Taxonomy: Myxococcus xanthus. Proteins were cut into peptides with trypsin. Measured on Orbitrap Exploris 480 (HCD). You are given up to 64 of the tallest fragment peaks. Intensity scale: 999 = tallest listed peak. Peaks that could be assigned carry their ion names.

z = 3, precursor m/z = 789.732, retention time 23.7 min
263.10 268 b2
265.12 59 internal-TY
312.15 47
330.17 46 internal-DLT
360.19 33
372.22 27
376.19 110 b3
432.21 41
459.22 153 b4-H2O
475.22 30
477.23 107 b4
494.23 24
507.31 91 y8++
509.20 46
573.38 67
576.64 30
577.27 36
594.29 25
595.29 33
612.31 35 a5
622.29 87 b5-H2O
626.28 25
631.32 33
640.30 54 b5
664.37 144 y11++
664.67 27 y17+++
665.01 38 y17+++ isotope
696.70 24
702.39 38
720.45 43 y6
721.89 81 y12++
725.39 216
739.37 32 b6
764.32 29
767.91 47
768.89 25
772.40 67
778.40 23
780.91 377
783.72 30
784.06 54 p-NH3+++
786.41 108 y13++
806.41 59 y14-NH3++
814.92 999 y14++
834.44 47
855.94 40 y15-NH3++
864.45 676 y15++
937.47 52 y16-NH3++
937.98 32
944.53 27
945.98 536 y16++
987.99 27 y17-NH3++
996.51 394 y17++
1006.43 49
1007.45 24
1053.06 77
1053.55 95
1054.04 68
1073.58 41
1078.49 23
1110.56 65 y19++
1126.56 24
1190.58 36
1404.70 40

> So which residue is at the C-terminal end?
Arginine (R)

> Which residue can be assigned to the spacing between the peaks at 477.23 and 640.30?
A difference of 163.07 is observed; it matches tyrosine (Y), residue mass 163.06.

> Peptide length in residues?
Its length is 20 residues.

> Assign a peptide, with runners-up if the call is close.
#1 FDLTYVGEDNAEHRPVVLHR (prob. 99%)
Probable co-eluting peptide: EYGREEIEAITLR/2 at m/z 789.91, with y5 573.38, b6 764.32, y9 1073.58, b10 1190.58, b12 1404.70